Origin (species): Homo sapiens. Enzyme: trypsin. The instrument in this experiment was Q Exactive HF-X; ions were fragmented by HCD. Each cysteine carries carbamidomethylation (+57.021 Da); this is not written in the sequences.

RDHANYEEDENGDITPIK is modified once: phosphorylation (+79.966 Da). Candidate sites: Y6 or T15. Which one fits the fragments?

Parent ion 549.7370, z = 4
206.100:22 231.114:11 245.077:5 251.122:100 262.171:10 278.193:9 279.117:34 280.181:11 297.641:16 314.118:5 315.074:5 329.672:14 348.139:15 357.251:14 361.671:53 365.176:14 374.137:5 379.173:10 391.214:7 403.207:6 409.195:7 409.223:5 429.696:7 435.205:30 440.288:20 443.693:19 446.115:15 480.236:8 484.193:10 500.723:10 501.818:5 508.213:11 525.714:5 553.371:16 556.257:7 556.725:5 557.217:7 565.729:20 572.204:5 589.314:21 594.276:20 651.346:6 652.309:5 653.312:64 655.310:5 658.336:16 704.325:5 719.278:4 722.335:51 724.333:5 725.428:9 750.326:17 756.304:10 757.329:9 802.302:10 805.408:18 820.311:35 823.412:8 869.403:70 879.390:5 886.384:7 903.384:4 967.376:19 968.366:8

The modified site is T15, giving RDHANYEEDENGDIT[Phospho]PIK. Compatible with b7(2+) at 443.693, b8(2+) at 508.213 and b9(2+) at 565.729: T15. Not compatible: Y6.

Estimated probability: 0.99
Peaks accounted for:
y3 +PIK: 357.251
y5 +IT[Phospho]: 651.346
b3 +RDH: 409.195
b4 +A: 480.236
b5 +N: 594.276
b5(2+): 297.641
b6 +Y: 757.329
b6(2+): 379.173
b7 +E: 886.384
b7(2+): 443.693
b8(2+) +E: 508.213
b9(2+) +D: 565.729
y4-98: 440.288
y5-98: 553.371
y7-98: 725.428
b9-18(2+): 556.725
b9-17(2+): 557.217